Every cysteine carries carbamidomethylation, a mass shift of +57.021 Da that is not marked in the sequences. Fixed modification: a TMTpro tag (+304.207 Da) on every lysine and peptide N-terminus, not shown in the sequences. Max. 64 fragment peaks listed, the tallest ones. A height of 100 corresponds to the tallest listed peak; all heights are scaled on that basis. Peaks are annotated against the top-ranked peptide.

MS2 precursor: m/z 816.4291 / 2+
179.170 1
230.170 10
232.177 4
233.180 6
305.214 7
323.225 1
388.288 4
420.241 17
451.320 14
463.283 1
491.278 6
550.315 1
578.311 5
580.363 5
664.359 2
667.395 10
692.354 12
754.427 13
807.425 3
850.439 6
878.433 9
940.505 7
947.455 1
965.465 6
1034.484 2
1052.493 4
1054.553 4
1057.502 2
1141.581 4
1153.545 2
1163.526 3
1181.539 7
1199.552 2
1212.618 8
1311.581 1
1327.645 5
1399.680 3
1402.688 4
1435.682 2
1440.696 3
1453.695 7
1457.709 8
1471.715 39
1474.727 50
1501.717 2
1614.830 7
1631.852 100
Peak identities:
305.214 → intact tag
420.241 → b1
451.320 → y1
463.283 → a2
491.278 → b2
550.315 → a3
578.311 → b3
580.363 → y2
664.359 → a4
667.395 → y3
692.354 → b4
754.427 → y4
807.425 → p-H2O(2+)
850.439 → a5
878.433 → b5
940.505 → y5
947.455 → b6-H2O
965.465 → b6
1034.484 → b7-H2O
1052.493 → b7
1054.553 → y6
1141.581 → y7
1153.545 → a8
1163.526 → b8-H2O
1181.539 → b8
1212.618 → y8
1631.852 → p
Assignment: DASNWSSEK, 99%
Theoretical neutral mass: 1630.8448 Da
Intensity explained: 62%
Protein: Activator of 90 kDa heat shock protein ATPase homolog 1 (AHSA1, A0A9F2QZ96)
Residues: 31-39
Protein's organism: Python bivittatus

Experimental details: Taxonomy: Python bivittatus. The sample: material: heart ventricle tissue; mixed: pooled feeding timepoints (TMT multiplex). For digestion, trypsin was used. Spectrometer: Q Exactive HF-X. Processing: isotope clusters collapsed and converted to charge 1; other peaks left as measured.